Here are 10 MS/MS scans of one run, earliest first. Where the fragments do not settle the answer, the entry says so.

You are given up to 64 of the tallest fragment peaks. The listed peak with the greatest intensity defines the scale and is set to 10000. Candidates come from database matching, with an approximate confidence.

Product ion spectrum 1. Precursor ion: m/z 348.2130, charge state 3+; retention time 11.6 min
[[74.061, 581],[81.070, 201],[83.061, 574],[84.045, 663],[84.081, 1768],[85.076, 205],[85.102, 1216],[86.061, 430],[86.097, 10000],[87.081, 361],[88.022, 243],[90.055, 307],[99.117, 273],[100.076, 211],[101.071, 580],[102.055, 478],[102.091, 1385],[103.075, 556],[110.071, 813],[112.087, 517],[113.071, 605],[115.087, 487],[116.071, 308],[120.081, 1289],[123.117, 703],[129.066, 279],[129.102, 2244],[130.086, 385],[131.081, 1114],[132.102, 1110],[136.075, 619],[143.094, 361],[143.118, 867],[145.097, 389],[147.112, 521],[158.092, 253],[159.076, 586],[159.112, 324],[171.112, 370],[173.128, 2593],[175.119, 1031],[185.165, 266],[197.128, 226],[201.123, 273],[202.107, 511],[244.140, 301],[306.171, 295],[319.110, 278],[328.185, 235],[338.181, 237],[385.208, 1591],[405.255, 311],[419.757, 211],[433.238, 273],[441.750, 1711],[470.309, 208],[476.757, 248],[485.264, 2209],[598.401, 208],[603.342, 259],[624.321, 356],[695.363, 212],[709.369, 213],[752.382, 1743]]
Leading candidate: KQTSPQLLK (confidence 30%)
Annotation:
y1+	147.112
y1++	74.061
y5+	598.401
y1-H2O+	129.102
y1-NH3+	130.086
b2-H2O++	120.081
imm(Q-NH3)	84.045
imm(K-NH3)	84.081
imm(L/I)	86.097
imm(Q)	101.071

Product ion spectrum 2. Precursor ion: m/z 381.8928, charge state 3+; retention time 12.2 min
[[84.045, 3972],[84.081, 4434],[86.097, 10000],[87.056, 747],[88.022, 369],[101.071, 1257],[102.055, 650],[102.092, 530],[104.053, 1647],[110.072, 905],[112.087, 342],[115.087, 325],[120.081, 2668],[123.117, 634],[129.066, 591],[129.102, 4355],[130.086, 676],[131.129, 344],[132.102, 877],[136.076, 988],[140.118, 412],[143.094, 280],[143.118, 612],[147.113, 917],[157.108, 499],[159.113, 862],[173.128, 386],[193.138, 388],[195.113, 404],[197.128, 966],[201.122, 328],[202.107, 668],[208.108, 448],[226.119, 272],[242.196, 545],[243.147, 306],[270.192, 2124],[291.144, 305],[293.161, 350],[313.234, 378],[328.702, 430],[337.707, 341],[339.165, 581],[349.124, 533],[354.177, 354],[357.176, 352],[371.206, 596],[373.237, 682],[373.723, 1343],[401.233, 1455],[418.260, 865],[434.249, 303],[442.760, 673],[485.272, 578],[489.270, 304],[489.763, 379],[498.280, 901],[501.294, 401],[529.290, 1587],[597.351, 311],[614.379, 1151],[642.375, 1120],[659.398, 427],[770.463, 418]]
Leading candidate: RLMQIKNQI (confidence 99%)
Modifications: none
Annotation:
y1+	132.102
b2+	270.192
b3+	401.233
b3++	201.122
b4+	529.290
b5+	642.375
b6+	770.463
b7++	442.760
y3-NH3+	357.176
y4-NH3+	485.272
b7-NH3++	434.249
b8-NH3++	498.280
a2+	242.196
a3+	373.237
a4+	501.294
a5+	614.379
int KNQ	371.206
imm(Q-NH3)	84.045
imm(K-NH3)	84.081
imm(L/I)	86.097
imm(N)	87.056
imm(Q)	101.071
imm(M)	104.053
imm(R-NH3)	112.087

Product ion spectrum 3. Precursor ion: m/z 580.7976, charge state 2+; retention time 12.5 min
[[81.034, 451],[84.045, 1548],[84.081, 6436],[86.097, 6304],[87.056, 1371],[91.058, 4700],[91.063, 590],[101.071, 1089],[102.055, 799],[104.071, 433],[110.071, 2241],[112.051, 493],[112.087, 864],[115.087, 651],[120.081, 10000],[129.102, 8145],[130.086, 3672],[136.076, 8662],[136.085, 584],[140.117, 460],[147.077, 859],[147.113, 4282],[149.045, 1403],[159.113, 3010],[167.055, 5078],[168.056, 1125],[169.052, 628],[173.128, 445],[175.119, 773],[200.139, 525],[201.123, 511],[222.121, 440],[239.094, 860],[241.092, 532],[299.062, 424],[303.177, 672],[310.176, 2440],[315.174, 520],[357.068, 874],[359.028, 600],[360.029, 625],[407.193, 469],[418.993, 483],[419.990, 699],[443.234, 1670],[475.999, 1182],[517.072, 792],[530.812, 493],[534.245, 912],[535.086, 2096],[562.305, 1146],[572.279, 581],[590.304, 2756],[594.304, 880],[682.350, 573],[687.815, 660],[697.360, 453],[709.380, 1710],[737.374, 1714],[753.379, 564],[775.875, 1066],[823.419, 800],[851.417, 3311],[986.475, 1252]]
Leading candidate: RSAQFFNYK (confidence 85%)
Modifications: none
Annotation:
y1+	147.113
y2+	310.176
b3+	315.174
b4+	443.234
b4++	222.121
b5+	590.304
b6+	737.374
b7+	851.417
y1-H2O+	129.102
y1-NH3+	130.086
y3-NH3+	407.193
y8-H2O+	986.475
a5+	562.305
a6+	709.380
a7+	823.419
precursor-NH3++	572.279
imm(Q-NH3)	84.045
imm(K-NH3)	84.081
imm(N)	87.056
imm(Q)	101.071
imm(R-NH3)	112.087
imm(F)	120.081
imm(Y)	136.076

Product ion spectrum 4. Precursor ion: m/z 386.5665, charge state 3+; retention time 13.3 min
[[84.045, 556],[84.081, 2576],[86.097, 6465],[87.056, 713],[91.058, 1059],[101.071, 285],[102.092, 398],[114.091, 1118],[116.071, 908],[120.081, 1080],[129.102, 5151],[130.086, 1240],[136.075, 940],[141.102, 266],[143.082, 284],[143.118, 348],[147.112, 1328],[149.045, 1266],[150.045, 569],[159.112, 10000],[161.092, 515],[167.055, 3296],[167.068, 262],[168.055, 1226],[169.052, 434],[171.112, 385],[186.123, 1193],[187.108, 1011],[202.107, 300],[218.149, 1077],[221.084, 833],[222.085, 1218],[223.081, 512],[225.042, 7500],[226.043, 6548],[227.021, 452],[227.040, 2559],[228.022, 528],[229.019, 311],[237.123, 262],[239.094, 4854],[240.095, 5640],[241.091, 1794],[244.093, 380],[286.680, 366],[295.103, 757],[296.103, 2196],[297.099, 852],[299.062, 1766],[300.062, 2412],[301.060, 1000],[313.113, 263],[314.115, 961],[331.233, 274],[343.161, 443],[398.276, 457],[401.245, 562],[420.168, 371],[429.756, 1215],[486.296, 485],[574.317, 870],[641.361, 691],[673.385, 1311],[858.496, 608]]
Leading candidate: SVLGKVNEIAK (confidence 99%)
Modifications: none
Annotation:
y1+	147.112
y2+	218.149
y3+	331.233
y5+	574.317
y6+	673.385
y7++	401.245
y8+	858.496
y8++	429.756
y9++	486.296
b2+	187.108
y1-H2O+	129.102
y1-NH3+	130.086
a2+	159.112
int VNE	343.161
int VLGK	398.276
imm(E-H2O)	84.045
imm(K-NH3)	84.081
imm(L/I)	86.097
imm(N)	87.056

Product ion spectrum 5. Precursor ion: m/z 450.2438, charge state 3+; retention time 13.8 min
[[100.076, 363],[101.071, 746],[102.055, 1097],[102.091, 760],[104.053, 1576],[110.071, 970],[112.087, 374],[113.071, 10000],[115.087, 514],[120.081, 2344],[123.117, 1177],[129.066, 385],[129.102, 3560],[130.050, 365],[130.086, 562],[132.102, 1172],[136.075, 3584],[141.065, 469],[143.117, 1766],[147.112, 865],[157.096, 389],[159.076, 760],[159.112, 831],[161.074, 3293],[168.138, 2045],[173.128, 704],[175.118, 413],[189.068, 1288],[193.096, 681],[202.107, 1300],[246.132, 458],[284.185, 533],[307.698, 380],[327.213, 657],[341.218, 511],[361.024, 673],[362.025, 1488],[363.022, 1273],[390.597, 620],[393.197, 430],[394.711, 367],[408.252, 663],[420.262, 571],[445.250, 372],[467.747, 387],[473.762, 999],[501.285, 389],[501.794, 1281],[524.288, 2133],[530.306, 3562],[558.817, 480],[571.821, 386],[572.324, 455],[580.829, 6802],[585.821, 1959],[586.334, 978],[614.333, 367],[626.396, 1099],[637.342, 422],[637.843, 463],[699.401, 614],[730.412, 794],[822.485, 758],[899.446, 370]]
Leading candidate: GMTGYGRPRQII (confidence 95%)
Modifications: none
Annotation:
y1+	132.102
y5+	626.396
y7++	420.262
y8++	501.794
y9++	530.306
y10++	580.829
b2+	189.068
y7-NH3+	822.485
y10-H2O++	571.821
y11-H2O++	637.342
a2+	161.074
imm(Q)	101.071
imm(M)	104.053
imm(R-NH3)	112.087
imm(Y)	136.075
y10-H2O++ 13C	572.324
y11-H2O++ 13C	637.843

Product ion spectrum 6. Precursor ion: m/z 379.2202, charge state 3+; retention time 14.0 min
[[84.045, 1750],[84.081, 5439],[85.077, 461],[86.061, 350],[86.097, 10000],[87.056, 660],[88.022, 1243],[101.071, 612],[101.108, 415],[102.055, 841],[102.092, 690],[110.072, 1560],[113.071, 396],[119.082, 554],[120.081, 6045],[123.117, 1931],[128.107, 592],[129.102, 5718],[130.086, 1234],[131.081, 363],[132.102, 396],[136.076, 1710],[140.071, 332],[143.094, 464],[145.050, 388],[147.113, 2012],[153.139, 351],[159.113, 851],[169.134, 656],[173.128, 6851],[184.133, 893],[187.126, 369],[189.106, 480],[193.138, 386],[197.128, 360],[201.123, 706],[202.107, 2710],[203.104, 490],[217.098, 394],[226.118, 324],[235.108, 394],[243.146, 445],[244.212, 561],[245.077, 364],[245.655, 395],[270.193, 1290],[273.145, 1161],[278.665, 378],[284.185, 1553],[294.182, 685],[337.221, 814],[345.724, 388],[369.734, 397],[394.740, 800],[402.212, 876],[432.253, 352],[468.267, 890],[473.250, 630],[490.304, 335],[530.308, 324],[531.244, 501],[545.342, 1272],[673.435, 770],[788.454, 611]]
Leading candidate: SIFDKIREK (confidence 99%)
Modifications: none
Annotation:
y1+	147.113
y3+	432.253
y4+	545.342
y5+	673.435
y5++	337.221
y6+	788.454
y6++	394.740
y7++	468.267
b2+	201.123
y1-H2O+	129.102
y1-NH3+	130.086
a2+	173.128
int IR	270.193
imm(E-H2O)	84.045
imm(K-NH3)	84.081
imm(L/I)	86.097
imm(K)	101.108
imm(E)	102.055
imm(F)	120.081

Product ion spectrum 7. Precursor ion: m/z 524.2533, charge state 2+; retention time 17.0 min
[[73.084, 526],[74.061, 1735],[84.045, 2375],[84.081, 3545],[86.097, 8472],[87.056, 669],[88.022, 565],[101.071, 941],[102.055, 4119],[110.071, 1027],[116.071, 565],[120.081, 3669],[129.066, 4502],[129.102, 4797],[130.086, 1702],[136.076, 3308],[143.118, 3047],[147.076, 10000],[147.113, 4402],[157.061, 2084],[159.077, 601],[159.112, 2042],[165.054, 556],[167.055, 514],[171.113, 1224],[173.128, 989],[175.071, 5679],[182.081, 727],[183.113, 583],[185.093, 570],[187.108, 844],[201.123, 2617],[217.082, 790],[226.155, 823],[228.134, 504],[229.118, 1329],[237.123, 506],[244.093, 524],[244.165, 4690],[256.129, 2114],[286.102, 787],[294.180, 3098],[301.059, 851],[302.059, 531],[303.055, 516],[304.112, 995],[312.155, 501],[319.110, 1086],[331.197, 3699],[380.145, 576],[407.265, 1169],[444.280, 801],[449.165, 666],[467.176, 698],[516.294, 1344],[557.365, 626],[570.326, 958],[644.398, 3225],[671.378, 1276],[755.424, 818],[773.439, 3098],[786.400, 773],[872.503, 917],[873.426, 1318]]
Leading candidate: SSSDTYLFK (confidence 99%)
Modifications: none
Annotation:
y1+	147.113
y2+	294.180
y3+	407.265
y4+	570.326
y5+	671.378
y6+	786.400
y7+	873.426
b2+	175.071
y1-H2O+	129.102
y1-NH3+	130.086
b2-H2O+	157.061
b3-H2O+	244.093
a2+	147.076
int DT	217.082
int SDT-H2O	286.102
int SDT	304.112
int DTY	380.145
int SDTY	467.176
imm(T)	74.061
imm(K-NH3)	84.081
imm(L/I)	86.097
imm(F)	120.081
imm(Y)	136.076

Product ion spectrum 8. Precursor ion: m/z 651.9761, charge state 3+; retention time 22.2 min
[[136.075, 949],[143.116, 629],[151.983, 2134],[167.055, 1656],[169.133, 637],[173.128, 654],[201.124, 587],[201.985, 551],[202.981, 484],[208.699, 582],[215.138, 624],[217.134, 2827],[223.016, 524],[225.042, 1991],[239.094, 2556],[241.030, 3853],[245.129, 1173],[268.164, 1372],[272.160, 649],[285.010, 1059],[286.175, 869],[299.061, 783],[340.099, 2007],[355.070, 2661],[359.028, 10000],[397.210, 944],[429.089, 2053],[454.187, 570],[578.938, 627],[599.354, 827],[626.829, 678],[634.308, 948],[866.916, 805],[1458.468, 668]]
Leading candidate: no peptide assigned

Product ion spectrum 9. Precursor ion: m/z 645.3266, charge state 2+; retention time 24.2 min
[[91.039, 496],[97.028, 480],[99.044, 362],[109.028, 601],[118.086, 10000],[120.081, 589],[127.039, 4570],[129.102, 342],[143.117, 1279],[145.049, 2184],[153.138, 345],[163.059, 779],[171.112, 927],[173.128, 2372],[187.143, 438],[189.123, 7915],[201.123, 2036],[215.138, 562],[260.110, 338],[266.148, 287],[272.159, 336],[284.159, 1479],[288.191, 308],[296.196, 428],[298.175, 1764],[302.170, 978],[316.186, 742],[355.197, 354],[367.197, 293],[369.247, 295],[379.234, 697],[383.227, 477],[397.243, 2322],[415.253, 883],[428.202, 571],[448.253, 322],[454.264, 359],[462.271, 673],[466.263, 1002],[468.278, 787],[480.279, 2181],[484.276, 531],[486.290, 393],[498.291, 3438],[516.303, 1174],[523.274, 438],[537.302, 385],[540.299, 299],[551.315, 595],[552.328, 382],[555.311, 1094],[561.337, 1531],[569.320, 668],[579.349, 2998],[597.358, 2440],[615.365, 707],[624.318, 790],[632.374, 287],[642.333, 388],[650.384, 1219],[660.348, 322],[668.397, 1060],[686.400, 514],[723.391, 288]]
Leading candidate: none found

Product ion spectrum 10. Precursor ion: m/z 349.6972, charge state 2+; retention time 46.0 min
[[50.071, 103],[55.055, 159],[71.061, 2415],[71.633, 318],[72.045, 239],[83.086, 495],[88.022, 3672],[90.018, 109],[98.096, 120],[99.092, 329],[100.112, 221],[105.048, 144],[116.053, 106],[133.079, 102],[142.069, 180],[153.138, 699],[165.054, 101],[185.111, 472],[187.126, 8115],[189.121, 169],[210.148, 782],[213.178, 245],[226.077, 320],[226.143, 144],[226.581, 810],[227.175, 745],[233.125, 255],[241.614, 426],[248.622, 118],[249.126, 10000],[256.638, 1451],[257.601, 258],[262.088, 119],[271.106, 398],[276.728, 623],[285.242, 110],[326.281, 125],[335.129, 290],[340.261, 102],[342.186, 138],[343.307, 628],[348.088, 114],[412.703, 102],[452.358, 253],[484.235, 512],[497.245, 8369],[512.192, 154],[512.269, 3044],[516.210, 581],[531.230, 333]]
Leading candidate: none found

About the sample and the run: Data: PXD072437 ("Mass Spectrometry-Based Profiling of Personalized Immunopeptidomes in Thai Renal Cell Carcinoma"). Sample from Homo sapiens. Tissue pulverised and lysed; HLA class I complexes immunopurified with W6/32 antibody on Protein G; peptides eluted in 10% acetic acid; offline RP-HPLC into 11 pooled fractions; nano LC-MS/MS on Q Exactive, label-free. The sample: material: kidney tumour tissue; clinical group: renal cell carcinoma; extract: HLA class I immunopeptides (W6/32 immunoprecipitation); fraction: 2. The experiment did not involve protease digestion of the sample. Recorded on Q Exactive HF.